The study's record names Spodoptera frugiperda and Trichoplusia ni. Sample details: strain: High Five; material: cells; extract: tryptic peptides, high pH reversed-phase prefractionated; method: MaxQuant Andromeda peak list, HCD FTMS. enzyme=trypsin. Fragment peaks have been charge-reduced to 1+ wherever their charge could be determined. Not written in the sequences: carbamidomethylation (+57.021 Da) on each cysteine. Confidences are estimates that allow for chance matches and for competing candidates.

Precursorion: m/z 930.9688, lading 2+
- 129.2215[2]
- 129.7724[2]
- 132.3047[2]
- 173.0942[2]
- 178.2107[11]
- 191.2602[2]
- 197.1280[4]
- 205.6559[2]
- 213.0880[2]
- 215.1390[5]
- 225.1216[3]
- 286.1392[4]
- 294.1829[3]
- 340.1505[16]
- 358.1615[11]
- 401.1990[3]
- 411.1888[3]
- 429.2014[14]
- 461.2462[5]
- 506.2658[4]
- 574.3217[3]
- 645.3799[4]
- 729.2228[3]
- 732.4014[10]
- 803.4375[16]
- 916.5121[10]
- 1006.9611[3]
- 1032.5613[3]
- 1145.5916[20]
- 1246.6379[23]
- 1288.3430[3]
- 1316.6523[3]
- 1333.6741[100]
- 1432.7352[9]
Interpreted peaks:
y5+	461.2462
y8+	732.4014
y9+	803.4375
y10+	916.5121
y12+	1145.5916
y13+	1246.6379
y14+	1333.6741
y15+	1432.7352
b3+	358.1615
b4+	429.2014
y14-NH3+	1316.6523
b2-H2O+	225.1216
b3-H2O+	340.1505
b4-H2O+	411.1888
a2+	215.1390
int. DAV	286.1392
Peptide call: EIDAVSTNDIASALSGAAR [0.99]
Elemental formula: C76H129N23O31
Matched intensity: 80%
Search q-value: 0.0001
From protein: Cytochrome b-c1 complex subunit 2, mitochondrial-like (LOC113496410, A0A7E5VSY1)
Protein positions: 400-418
Organism: Trichoplusia ni
Neutral mass: 1859.923 Da
Order not fixed by the main ion series: E1-D3, N8-D9, S12-L14, S15-R19